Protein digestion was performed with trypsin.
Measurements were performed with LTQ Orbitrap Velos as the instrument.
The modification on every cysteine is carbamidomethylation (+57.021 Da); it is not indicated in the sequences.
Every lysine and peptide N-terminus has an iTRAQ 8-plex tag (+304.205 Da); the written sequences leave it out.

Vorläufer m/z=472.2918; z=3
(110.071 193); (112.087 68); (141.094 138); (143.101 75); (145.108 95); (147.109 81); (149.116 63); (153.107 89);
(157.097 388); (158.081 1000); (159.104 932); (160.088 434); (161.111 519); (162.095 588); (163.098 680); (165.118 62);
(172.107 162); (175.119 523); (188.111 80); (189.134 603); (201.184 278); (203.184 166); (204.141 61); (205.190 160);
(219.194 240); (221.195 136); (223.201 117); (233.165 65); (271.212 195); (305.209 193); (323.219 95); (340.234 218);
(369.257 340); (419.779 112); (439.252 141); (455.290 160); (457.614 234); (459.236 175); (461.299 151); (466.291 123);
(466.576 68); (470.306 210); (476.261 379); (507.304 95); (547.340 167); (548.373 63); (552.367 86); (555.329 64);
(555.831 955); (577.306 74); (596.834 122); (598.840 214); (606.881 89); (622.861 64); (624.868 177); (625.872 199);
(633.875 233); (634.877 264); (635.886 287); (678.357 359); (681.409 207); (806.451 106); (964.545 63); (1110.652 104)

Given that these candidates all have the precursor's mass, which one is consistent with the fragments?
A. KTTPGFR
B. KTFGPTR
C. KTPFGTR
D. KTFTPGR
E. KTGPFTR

A - KTTPGFR. For the b and y ions, the match counts are 8 for A, 5 for B, 5 for C, 5 for D and 5 for E.

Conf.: secure, 98%
Assignments: y1 at 175.119, y4 at 476.261, y6 at 678.357, b1++ at 369.257, b3++ at 470.306, tag ion at 305.209, y4-NH3 at 459.236, b5++ at 547.340, b3-H2O++ at 461.299, p-H2O+++ at 466.291, b2++ at 419.779, y5 at 577.306, imm. R-NH3 at 112.087